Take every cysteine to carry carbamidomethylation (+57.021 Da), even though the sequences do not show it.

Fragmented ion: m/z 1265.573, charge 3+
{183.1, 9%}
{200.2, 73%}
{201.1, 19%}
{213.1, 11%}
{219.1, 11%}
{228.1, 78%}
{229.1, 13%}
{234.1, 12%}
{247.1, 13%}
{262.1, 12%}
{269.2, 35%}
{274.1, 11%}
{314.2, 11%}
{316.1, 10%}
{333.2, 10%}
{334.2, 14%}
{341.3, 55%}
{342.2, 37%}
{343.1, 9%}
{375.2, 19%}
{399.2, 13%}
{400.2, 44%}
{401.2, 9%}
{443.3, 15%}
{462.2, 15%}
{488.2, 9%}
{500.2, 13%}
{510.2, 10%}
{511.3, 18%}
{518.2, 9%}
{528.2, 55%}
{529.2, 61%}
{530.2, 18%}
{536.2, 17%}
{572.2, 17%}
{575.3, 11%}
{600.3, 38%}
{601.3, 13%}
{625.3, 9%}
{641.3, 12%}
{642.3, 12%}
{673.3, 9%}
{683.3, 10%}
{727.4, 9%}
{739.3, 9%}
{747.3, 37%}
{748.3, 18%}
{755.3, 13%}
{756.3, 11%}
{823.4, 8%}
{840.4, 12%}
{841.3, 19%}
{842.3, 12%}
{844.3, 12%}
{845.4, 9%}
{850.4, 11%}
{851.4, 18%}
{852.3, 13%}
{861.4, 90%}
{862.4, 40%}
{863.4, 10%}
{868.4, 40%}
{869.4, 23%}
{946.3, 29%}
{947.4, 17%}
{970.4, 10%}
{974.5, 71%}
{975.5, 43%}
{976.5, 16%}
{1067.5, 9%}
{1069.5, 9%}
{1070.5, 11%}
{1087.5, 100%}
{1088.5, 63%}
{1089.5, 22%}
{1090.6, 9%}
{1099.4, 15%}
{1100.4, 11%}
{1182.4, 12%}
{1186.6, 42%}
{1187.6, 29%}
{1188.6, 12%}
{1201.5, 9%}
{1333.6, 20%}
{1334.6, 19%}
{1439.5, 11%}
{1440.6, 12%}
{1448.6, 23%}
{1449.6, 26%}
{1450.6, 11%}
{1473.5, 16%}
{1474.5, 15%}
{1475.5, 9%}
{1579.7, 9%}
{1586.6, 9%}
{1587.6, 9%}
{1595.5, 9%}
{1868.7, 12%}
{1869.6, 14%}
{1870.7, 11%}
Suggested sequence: NILPDEGEPTDEETTGDISDSMDFVLLNFAEMNK[Label:13C(6)15N(2)]
Certainty: 99%
PTMs: a heavy SILAC label on K34 | Formula: C155[13C]6H248N36[15N]2O63S2 | Matched intensity: 60% | Backbone bonds with an ion: 18 of 33 | From protein: Vacuolar protein sorting-associated protein 35 (VPS35, Q96QK1) | Observed mass: 3793.697 Da | Order not shown by the fragments: N1-I2, P4-G7, P9-E13, T14-I18, S19-S21, N33-K34
Fragment ions: [(1087.5, "y9"), (861.4, "y7"), (228.1, "b2"), (200.2, "a2"), (974.5, "y8"), (1088.5, "y9 M+1"), (529.2, "y4"), (341.3, "b3"), (400.2, "y3"), (975.5, "y8 M+1"), (1186.6, "y10"), (862.4, "y7 M+1"), (868.4, "b8"), (600.3, "y5"), (747.3, "y6"), (269.2, "y2"), (1187.6, "y10 M+1"), (1449.6, "y12 M+1"), (1448.6, "y12"), (869.4, "b8 M+1"), (1333.6, "y11"), (1334.6, "y11 M+1"), (530.2, "y4 M+1"), (748.3, "y6 M+1"), (851.4, "b8-17"), (1099.4, "b21-18^2+"), (1869.6, "y16 M+1"), (601.3, "y5 M+1"), (840.4, "a8"), (1868.7, "y16"), (844.3, "y7-17"), (1440.6, "b13 M+1"), (850.4, "b8-18"), (1439.5, "b13"), (1579.7, "y13"), (401.2, "y3 M+1"), (739.3, "b7")]

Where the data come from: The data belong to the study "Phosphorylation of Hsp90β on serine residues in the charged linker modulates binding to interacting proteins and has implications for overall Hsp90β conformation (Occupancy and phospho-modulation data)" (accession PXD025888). Organism(s): Homo sapiens. Data were collected on Orbitrap Fusion. Expect fragment mass errors of up to 0.5 m/z.